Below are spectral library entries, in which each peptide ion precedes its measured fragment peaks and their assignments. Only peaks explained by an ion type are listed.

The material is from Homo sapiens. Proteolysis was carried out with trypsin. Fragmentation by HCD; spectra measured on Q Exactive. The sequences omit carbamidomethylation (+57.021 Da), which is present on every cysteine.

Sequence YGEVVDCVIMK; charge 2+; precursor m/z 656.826
102.056 : 32 = Imm-E, 129.104 : 37 = y1-H2O+, 130.087 : 17 = y1-NH3+
136.077 : 100 = Imm-Y, 147.114 : 38 = y1+, 187.073 : 10 = internal GE
193.099 : 9 = a2+, 201.127 : 11 = internal EV-CO, 221.094 : 42 = b2+
229.122 : 8 = internal EV, 278.158 : 11 = y2+, 286.143 : 13 = internal GEV
322.144 : 7 = a3+, 350.139 : 44 = b3+, 375.137 : 13 = internal VDC
391.237 : 9 = y3+, 449.211 : 12 = b4+, 474.205 : 10 = internal VVDC
488.221 : 7 = internal DCVI, 566.779 : 14 = y10-NH3++, 650.342 : 12 = y5+
748.351 : 21 = y6-NH3+, 765.371 : 28 = y6+, 864.439 : 41 = y7+
963.514 : 18 = y8+, 1149.583 : 14 = y10+
Match probability: 99%

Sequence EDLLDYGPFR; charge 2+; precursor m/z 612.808
86.098 : 100 = Imm-L/I, 102.056 : 9 = a1+, 120.082 : 18 = Imm-F
136.077 : 71 = Imm-Y, 155.083 : 4 = internal GP, 175.121 : 10 = y1+
227.069 : 4 = b2-H2O+, 245.079 : 13 = b2+, 305.166 : 6 = y2-NH3+
358.166 : 6 = b3+, 476.266 : 7 = y4+, 639.332 : 17 = y5+
754.364 : 20 = y6+, 867.445 : 9 = y7+
Match probability: 99%

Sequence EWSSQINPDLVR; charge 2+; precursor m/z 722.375
101.072 : 31 = Imm-Q, 102.056 : 12 = a1+, 175.120 : 34 = y1+
288.137 : 34 = a2+, 298.123 : 44 = b2-H2O+, 316.134 : 18 = b2+
385.158 : 17 = b3-H2O+, 387.276 : 18 = y3+, 581.346 : 39 = y5-H2O+
599.359 : 76 = y5+, 713.402 : 100 = y6+, 826.488 : 69 = y7+
954.550 : 30 = y8+, 1041.579 : 41 = y9+, 1128.619 : 82 = y10+
Match probability: 99%